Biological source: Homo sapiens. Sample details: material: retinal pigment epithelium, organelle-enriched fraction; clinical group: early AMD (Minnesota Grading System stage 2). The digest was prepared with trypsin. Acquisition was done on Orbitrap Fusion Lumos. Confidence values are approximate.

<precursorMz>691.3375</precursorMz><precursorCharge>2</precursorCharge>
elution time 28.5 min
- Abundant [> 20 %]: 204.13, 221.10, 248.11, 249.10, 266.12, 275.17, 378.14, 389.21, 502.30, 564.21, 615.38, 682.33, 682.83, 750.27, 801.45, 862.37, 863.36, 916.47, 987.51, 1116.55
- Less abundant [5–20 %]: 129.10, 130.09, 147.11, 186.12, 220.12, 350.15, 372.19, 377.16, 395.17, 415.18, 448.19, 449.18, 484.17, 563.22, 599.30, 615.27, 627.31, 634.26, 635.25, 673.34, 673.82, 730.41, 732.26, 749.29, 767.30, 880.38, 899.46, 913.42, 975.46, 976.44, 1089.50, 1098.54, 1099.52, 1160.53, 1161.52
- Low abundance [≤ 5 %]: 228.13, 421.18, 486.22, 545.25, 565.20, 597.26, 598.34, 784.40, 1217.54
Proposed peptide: QHEADADLINAGK 99%
Mods: none
Chemical formula: C57H92N18O22
Error: -2.1 ppm
Intensity explained: 89%
Bonds covered: 12 of 12
Species: Homo sapiens
Order taken from the database: none
Assigned peaks: 249.10 b2-NH3, 682.83 parent-NH3++, 682.33 parent-H2O++, 1116.55 y11, 389.21 y4, 987.51 y10, 750.27 b7-NH3, 378.14 b3-NH3, 275.17 y3, 204.13 y2, 248.11 b2-H2O, 863.36 b8-NH3, 916.47 y9, 801.45 y8, 564.21 b5-NH3, 862.37 b8-H2O, 266.12 b2, 615.38 y6, 502.30 y5, 749.29 b7-H2O, 129.10 y1-H2O, 449.18 b4-NH3, 627.31 y12++, 976.44 b9-NH3, 147.11 y1, 372.19 y4-NH3, 975.46 b9-H2O, 730.41 y7, 563.22 b5-H2O, 395.17 b3, 1089.50 b10-H2O, 1160.53 b11-H2O, 377.16 b3-H2O, 880.38 b8, 635.25 b6-NH3, 1099.52 y11-NH3, 1098.54 y11-H2O, 186.12 y2-H2O, 1161.52 b11-NH3, 767.30 b7, 130.09 y1-NH3, 415.18 int(DADL), 448.19 b4-H2O, 634.26 b6-H2O, 228.13 int(IN), 545.25 b10-H2O++